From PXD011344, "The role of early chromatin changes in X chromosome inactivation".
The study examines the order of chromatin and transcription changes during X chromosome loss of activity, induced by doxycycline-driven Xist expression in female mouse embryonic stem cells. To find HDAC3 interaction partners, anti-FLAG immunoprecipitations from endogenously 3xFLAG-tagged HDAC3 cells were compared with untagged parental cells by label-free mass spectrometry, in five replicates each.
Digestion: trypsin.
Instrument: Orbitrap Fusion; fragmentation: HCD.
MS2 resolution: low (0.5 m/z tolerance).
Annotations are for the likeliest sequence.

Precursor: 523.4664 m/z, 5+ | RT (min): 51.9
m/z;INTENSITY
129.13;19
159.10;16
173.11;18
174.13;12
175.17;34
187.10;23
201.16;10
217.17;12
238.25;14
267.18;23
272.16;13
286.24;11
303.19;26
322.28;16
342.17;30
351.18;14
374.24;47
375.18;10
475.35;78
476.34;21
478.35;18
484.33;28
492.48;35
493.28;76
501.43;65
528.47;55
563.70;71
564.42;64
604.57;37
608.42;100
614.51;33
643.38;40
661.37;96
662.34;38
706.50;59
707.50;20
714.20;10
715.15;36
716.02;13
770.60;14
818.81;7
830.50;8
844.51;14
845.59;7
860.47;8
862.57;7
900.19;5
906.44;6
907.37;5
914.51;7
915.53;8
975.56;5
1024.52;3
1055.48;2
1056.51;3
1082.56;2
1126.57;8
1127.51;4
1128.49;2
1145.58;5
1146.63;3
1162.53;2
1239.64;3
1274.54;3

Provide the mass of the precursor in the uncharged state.
2612.296 Da, from (m/z − 1.00728) × 5.

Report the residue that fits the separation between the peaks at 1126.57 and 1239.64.
The separation is 113.07, consistent with leucine or isoleucine (L/I) at residue mass 113.08.

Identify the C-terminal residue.
Arginine (R)

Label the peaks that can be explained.
ion	m/z
y1	175.17
y2	303.19
y3	374.24
y4	475.35
y4++	238.25
y6	661.37
y9	975.56
y20+++	715.15
y21++	1145.58
b2	267.18
b9	1055.48
b9++	528.47
b10	1126.57
b10++	563.70
b11	1239.64
b13++	706.50
b14++	770.60
y2-NH3	286.24
y6-H2O	643.38
y8-NH3	844.51
y10-H2O	1056.51
y3 M+1	375.18
y4 M+1	476.34
y6 M+1	662.34
y8-NH3 M+1	845.59
b10 M+1	1127.51

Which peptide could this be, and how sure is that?
HEGFERDLAALGDKVNSLGETAQR
Posterior probability: 0.99